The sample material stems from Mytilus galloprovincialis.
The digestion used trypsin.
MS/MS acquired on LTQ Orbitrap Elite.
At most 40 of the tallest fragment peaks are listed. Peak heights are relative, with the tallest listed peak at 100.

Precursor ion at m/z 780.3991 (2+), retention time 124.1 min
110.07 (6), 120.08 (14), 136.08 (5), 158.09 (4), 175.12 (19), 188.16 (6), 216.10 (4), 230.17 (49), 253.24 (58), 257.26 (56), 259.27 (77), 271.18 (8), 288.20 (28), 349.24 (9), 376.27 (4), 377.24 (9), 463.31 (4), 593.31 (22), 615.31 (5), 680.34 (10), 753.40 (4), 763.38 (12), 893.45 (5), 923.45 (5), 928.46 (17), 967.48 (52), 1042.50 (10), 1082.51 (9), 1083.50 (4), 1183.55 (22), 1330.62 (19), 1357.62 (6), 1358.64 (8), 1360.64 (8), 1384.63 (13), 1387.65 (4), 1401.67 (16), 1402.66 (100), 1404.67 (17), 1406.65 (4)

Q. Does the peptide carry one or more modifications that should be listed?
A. Yes. Present: a TMT 6/10/11-plex tag on the N-terminus.

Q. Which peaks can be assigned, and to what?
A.
175.12,y1
288.20,y2
967.48,y8
1082.51,y9
1183.55,y10
377.24,b1
593.31,b3
680.34,b4
928.46,b6
1042.50,b7
158.09,y1-NH3
271.18,y2-NH3
615.31,y5-NH3
763.38,b5-H2O
349.24,a1
120.08,Imm-F
230.17,whole tag

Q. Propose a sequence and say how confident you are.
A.
1. (tmt)-FTDSTFNTEIR, probability 99%

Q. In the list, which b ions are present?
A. b1, b3, b4, b6 and b7.

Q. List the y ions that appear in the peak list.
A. y1, y2, y8, y9 and y10.

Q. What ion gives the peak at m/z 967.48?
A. m/z 967.48 is y8: the last 8 residues (STFNTEIR), charge 1+.

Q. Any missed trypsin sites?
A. None present.